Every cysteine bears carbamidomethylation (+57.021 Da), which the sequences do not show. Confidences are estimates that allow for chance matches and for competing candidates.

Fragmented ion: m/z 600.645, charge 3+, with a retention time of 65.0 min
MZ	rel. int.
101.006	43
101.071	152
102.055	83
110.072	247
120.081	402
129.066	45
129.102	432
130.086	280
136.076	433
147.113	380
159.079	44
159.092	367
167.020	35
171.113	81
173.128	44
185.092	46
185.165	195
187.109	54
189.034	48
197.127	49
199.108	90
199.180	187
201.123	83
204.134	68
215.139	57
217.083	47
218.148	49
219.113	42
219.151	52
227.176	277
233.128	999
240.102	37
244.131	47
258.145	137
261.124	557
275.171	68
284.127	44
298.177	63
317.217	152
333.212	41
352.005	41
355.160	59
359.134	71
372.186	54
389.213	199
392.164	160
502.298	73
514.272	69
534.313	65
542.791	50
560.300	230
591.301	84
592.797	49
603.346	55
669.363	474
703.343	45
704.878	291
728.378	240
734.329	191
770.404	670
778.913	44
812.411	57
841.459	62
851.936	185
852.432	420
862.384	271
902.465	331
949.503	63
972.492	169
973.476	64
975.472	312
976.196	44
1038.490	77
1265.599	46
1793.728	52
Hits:
1. PYMAPERINPELNQK: 99%
Modified residues: none
Formula: C79H126N22O24S
Matched intensity: 47%
Backbone bonds with an ion: 8 of 14
Order not fixed by the main ion series: P5-E11
Peak assignments:
- imm Q, 101.071
- imm E, 102.055
- y1-H2O, 129.102
- y1-NH3, 130.086
- imm Y, 136.076
- y1, 147.113
- a2, 233.128
- y2-NH3, 258.145
- b2, 261.124
- y2, 275.171
- y3-NH3, 372.186
- y3, 389.213
- b3, 392.164
- y4, 502.298
- y11²⁺, 669.363
- y12²⁺, 704.878
- y13²⁺, 770.404
- y14²⁺, 851.936

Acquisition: The origin of the sample is Homo sapiens. Experimental condition: method: Q Exactive, LC-MS/MS. The protein sample was treated with trypsin for digestion. Method used for fragmentation: HCD.